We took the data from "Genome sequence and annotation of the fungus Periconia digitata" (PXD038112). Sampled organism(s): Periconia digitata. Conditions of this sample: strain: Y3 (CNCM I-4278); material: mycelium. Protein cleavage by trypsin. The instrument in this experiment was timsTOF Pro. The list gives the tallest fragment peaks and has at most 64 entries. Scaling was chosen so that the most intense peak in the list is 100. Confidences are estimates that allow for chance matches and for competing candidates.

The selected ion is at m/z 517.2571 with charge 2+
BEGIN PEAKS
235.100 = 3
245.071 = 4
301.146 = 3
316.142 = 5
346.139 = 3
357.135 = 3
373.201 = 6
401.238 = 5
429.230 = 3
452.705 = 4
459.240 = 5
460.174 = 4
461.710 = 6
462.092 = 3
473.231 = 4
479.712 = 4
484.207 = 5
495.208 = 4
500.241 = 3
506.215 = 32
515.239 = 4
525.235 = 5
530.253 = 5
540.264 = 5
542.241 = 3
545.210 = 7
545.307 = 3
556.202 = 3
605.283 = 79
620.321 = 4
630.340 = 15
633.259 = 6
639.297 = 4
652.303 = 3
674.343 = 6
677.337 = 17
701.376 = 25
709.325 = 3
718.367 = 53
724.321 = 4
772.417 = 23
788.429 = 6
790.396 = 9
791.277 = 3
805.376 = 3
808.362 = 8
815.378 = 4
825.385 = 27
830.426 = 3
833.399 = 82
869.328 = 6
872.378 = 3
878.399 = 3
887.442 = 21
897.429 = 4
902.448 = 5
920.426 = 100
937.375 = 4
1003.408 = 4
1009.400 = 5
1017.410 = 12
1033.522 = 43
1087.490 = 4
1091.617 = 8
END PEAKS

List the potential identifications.
LSDLVDESR
Assignment confidence: 99%

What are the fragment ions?
- a4, 401.24
- b4, 429.23
- y4, 506.22
- y5, 605.28
- y6, 718.37
- y7-H2O, 815.38
- y7, 833.40
- y8, 920.43
Likely co-fragmented peptide: FDAALGSPEK/2 at m/z 517.76, with y6 630.34, y7 701.38, y8 772.42, y9 887.44